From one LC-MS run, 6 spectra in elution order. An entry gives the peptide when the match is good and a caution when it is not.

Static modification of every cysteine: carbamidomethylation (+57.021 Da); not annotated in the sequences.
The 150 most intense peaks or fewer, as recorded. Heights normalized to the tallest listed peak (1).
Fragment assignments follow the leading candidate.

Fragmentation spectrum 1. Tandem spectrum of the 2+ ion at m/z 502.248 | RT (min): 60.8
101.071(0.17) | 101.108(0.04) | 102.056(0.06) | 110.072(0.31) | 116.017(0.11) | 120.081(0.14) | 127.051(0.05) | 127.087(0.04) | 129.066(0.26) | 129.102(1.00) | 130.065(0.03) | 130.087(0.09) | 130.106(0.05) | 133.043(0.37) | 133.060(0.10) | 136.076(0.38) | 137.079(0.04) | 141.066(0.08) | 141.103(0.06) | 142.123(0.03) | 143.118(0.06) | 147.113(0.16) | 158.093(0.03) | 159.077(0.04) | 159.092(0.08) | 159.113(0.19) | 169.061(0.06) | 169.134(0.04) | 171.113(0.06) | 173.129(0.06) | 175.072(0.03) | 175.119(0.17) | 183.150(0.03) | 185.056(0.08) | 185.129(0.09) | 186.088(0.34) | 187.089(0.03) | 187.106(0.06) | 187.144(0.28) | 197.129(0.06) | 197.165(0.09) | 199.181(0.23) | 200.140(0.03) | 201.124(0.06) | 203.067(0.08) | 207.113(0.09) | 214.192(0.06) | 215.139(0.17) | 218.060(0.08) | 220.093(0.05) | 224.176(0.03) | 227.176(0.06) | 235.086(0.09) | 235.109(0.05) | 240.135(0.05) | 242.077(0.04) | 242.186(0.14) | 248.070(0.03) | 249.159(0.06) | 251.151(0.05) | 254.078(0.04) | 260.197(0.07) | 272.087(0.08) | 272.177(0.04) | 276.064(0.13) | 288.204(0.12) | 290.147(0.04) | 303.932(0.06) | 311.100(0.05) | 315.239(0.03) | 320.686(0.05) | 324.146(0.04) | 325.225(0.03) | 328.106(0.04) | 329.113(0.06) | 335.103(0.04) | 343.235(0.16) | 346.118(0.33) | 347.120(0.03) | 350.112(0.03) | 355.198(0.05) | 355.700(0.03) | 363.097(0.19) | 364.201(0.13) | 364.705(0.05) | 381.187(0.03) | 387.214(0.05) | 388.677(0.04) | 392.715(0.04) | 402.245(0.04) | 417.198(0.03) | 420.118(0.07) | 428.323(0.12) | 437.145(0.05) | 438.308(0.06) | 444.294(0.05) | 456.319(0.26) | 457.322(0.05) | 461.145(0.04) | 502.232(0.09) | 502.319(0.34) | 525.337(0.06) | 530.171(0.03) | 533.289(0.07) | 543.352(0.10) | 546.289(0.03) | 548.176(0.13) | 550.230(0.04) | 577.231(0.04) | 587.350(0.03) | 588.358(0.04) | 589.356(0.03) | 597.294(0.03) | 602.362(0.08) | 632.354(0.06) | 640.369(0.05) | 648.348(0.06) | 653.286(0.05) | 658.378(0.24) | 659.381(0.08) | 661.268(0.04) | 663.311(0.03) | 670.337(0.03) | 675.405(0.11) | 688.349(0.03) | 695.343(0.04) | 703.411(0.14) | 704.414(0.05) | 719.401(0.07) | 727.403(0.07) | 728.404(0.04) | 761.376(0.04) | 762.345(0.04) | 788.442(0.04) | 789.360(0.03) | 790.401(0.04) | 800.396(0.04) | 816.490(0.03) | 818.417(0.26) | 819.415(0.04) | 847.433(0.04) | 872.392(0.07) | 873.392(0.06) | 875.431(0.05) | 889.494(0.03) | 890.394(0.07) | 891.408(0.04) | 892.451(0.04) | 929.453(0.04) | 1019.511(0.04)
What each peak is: 147.113 is y1, 632.354 is y6, 761.376 is y7, 818.417 is y8, 875.431 is y9, 186.088 is b2, 129.102 is y1-H2O, 130.087 is y1-NH3, 800.396 is y8-H2O, 169.061 is b2-NH3, 101.071 is a1, 158.093 is a2, 101.108 is immonium K, 102.056 is immonium E, 130.106 is y1-H2O isotope, 187.089 is b2 isotope, 819.415 is y8 isotope
Putative peptide: QGGEPASVMK
Match confidence: 0.75

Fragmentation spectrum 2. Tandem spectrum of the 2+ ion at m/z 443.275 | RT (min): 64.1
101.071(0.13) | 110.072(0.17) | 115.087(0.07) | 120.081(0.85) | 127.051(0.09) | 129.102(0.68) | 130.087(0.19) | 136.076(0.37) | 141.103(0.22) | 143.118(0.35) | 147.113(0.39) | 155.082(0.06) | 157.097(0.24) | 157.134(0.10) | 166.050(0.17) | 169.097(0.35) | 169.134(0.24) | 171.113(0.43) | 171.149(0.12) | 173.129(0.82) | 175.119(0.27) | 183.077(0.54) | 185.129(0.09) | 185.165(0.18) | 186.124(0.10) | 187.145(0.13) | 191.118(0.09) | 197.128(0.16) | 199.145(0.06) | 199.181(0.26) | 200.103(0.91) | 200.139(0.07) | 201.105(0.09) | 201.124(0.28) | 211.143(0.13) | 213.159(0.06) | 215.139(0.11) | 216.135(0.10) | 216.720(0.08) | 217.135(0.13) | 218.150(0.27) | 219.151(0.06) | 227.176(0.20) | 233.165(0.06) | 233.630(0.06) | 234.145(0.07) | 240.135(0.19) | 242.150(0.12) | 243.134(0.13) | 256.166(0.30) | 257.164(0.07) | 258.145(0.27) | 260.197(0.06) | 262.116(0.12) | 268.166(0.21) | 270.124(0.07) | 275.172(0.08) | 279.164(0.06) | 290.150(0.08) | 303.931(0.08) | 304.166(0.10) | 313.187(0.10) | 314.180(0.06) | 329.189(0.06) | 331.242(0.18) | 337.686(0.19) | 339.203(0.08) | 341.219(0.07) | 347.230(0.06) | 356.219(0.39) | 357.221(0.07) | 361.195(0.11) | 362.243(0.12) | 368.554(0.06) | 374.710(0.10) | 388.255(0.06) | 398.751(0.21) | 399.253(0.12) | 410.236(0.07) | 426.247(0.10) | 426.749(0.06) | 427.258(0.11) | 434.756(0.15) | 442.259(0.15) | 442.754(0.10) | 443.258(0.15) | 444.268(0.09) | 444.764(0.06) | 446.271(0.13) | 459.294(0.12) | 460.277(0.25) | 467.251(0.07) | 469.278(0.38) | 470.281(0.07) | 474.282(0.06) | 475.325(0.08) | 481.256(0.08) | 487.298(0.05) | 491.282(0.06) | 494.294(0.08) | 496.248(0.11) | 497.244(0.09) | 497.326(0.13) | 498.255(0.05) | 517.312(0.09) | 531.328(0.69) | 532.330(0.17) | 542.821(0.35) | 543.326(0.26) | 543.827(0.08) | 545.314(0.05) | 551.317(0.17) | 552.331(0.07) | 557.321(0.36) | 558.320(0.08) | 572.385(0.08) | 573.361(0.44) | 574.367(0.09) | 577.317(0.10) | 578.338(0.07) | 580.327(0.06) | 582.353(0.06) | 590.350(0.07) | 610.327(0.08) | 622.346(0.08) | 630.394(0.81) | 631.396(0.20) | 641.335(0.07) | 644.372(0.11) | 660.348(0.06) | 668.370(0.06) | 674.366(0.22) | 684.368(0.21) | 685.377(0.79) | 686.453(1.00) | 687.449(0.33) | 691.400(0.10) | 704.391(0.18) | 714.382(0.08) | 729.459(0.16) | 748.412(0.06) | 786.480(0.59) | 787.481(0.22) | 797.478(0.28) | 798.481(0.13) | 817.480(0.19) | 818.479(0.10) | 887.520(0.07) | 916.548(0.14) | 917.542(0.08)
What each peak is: no ion series assigned
Putative peptide: no confident match
Some peaks fit a peptide that may have been co-isolated: VAAPAVLNDISKK, charge 3, m/z 442.60; its peaks: 147.113 is y1, 171.113 is b2, 242.150 is b3, 339.203 is b4, 362.243 is y3, 475.325 is y4, 590.350 is y5, 704.391 is y6, 817.480 is y7, 916.548 is y8

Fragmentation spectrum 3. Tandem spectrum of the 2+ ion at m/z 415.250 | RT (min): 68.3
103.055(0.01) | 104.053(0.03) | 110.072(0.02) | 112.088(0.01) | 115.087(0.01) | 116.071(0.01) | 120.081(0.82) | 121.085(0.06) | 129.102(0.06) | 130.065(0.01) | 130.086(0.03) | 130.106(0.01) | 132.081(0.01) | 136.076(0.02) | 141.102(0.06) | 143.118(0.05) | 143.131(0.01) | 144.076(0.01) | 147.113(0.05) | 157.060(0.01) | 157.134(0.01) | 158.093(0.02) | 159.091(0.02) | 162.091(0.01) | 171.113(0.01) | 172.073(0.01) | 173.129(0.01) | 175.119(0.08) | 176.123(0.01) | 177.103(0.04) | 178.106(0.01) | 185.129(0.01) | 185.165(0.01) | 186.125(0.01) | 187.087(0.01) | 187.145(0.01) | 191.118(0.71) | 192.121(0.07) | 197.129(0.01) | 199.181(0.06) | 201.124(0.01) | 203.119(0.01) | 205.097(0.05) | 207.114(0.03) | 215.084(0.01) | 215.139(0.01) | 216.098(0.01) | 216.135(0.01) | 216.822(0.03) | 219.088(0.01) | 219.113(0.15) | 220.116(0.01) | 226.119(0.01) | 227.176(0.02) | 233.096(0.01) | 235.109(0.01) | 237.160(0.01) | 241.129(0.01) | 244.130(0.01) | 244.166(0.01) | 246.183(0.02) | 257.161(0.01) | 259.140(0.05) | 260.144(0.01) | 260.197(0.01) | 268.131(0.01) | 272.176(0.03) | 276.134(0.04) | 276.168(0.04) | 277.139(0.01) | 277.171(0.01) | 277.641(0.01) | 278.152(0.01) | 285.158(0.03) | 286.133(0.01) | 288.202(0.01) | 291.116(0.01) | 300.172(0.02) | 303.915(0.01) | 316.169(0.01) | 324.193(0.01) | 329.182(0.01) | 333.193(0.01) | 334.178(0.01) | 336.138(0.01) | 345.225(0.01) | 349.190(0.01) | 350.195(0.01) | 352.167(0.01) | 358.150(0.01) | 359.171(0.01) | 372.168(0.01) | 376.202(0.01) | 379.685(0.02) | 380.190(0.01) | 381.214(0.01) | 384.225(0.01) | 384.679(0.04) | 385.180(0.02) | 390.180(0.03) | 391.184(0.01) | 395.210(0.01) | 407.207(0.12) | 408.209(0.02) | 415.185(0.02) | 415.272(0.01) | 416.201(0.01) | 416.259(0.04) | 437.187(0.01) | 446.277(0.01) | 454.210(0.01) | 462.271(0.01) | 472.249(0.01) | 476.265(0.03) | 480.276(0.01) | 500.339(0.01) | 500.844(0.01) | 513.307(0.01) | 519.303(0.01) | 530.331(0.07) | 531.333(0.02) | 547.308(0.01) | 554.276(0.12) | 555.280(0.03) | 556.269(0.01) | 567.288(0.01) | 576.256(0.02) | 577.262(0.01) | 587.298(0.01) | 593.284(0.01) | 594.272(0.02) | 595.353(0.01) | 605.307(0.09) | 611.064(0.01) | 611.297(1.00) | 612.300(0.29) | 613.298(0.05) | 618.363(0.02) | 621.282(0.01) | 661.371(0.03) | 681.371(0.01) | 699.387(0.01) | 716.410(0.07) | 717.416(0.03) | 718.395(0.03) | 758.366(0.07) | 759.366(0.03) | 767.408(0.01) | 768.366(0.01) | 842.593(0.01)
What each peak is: 175.119 is y1, 288.202 is y2, 446.277 is y4, 716.410 is y7, 171.113 is b2, 285.158 is b3, 384.225 is b4, 158.093 is y1-NH3, 699.387 is y7-NH3, 350.195 is y7-NH3++, 268.131 is b3-NH3, 143.118 is a2, 257.161 is a3, 112.088 is immonium R-NH3, 176.123 is y1 isotope, 717.416 is y7 isotope
Putative peptide: LGNVSALR
Match confidence: 0.40
Other possibilities: LWNGLVK (0.20)
More than one peptide fits the precursor and some of the fragments.
Probable co-eluting peptide: AFGFMTR, charge 2, m/z 415.21; its peaks: 219.113 is b2, 276.134 is b3, 276.168 is y2, 407.207 is y3, 554.276 is y4, 611.297 is y5, 758.366 is y6

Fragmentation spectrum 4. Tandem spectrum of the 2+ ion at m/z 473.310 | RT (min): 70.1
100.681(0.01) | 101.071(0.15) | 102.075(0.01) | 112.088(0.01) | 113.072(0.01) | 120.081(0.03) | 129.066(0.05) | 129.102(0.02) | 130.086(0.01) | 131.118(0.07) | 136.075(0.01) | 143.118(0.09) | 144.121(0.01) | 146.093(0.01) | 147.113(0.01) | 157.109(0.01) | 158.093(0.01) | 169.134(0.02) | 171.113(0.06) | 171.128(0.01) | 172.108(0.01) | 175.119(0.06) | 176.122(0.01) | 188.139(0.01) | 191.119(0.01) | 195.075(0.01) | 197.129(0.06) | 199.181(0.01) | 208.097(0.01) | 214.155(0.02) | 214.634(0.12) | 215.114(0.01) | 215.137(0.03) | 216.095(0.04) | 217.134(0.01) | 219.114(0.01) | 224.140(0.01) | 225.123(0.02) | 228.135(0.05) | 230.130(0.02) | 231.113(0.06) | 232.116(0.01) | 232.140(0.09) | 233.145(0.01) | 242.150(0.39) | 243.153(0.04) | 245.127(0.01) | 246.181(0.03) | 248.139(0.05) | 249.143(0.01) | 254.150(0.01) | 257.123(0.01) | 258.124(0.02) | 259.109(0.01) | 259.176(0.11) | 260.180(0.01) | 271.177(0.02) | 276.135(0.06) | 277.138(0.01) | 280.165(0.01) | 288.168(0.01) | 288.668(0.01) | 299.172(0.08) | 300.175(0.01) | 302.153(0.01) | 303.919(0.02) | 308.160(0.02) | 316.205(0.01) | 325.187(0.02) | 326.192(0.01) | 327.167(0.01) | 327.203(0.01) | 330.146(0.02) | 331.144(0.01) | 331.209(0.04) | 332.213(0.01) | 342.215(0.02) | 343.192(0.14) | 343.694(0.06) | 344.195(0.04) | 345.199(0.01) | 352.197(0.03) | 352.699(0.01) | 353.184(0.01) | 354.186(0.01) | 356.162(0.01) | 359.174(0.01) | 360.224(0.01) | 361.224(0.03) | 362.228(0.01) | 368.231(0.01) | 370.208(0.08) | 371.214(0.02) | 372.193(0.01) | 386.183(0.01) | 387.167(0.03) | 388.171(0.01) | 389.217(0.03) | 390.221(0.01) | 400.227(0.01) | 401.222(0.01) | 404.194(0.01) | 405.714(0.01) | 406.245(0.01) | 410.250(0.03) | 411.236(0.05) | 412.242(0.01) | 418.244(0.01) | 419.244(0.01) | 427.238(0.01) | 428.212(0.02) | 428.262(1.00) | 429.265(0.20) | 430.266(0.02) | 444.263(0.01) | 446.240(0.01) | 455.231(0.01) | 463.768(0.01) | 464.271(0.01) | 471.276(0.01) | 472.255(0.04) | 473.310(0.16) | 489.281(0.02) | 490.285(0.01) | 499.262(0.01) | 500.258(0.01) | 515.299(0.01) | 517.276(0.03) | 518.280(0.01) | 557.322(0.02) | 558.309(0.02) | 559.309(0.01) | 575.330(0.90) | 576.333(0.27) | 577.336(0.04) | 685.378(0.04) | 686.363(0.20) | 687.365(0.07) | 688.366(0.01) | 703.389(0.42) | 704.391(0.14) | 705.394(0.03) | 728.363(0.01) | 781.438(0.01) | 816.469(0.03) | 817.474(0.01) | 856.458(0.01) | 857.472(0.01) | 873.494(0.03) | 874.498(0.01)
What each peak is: no ion series assigned
Putative peptide: unassigned

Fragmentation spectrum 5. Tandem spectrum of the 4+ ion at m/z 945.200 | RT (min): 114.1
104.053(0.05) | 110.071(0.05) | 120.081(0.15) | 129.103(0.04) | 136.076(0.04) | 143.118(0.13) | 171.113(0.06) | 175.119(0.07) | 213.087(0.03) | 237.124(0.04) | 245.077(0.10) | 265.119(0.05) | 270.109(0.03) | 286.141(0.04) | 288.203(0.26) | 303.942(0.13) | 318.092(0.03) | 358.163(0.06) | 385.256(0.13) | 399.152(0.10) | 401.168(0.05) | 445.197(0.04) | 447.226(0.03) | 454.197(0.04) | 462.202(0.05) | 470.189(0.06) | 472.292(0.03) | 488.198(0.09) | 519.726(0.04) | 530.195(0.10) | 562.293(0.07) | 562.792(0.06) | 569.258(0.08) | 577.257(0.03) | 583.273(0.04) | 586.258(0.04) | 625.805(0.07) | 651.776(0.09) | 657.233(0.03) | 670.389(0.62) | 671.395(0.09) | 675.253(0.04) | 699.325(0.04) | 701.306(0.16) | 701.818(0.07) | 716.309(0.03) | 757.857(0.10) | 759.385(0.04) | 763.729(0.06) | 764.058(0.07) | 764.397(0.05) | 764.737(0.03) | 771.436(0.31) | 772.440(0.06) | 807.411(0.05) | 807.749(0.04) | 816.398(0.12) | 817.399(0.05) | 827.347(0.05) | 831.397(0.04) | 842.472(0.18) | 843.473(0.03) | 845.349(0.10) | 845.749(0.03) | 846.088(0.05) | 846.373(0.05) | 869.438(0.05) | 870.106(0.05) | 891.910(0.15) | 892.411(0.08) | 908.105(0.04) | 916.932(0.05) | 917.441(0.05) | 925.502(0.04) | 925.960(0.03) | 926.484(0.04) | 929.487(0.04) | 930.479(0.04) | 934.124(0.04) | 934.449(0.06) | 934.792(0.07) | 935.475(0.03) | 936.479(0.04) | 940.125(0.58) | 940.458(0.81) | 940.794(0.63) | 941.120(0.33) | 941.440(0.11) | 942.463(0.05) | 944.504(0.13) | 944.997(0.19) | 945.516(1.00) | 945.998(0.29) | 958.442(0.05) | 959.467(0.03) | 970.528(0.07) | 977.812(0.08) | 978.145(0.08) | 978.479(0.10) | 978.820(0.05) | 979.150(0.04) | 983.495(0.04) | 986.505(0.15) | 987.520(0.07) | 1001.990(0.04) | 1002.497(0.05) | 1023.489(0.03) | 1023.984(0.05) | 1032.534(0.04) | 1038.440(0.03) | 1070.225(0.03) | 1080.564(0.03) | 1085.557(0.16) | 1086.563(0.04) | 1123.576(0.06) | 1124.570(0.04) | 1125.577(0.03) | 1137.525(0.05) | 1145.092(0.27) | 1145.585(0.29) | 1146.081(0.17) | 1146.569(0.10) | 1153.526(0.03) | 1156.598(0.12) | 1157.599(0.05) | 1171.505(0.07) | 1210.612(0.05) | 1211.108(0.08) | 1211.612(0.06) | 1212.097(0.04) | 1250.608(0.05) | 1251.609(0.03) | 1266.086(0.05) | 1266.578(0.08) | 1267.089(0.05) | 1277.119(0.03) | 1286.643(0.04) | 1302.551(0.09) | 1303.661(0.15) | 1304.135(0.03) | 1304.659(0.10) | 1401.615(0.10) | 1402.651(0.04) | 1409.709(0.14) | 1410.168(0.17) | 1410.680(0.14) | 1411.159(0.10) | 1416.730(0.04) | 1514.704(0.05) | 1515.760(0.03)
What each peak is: no ion series assigned
Putative peptide: no confident match

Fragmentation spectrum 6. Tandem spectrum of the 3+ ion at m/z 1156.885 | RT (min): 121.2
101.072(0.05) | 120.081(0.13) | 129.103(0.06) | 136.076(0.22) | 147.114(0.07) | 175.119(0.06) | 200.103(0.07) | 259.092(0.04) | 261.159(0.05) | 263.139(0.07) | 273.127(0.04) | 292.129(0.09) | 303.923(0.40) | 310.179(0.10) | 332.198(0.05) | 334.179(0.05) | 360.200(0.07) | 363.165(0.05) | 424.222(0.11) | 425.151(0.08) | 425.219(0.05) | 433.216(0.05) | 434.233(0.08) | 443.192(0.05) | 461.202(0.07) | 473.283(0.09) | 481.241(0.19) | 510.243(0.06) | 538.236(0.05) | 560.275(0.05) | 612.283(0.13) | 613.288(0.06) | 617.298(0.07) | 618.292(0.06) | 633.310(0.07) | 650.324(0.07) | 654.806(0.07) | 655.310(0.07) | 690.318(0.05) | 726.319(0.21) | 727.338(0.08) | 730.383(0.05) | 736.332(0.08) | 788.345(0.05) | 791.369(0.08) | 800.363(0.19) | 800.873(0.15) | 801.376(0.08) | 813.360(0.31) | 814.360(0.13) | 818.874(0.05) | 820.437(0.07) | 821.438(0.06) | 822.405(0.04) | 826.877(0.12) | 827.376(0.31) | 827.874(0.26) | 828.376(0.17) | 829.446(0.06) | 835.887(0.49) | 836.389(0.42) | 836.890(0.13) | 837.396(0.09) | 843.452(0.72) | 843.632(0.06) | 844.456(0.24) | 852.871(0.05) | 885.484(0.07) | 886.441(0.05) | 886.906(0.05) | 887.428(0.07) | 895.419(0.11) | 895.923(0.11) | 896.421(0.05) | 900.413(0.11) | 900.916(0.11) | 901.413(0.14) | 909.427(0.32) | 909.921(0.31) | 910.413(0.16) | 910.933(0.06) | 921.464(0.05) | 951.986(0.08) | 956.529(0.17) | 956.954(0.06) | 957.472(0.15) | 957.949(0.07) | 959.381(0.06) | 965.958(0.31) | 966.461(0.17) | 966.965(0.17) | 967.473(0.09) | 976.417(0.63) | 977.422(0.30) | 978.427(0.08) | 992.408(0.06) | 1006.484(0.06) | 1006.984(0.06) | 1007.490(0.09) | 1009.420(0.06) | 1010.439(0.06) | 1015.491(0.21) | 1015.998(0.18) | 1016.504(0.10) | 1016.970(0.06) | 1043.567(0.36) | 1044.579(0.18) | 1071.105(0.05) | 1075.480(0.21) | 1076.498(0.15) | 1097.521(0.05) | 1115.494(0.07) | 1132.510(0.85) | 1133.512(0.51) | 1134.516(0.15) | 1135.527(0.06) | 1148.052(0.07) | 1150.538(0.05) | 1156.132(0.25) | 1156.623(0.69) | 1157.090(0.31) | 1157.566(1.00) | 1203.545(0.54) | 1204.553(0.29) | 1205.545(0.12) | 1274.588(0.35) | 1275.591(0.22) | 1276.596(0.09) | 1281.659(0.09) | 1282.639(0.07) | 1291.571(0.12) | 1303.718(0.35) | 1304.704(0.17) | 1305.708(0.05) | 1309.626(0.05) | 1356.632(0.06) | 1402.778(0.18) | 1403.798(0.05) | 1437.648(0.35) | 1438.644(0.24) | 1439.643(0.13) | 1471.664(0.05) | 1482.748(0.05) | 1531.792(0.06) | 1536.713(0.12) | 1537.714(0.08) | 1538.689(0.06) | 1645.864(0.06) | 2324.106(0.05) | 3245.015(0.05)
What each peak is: no ion series assigned
Putative peptide: not identified

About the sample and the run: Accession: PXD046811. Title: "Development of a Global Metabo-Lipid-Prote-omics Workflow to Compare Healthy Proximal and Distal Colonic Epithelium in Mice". The sample under study is from Mus musculus. Experimental condition: genotype: wild type; health: healthy. The proteins underwent trypsin digestion. Data were collected with HCD fragmentation on Q Exactive HF-X.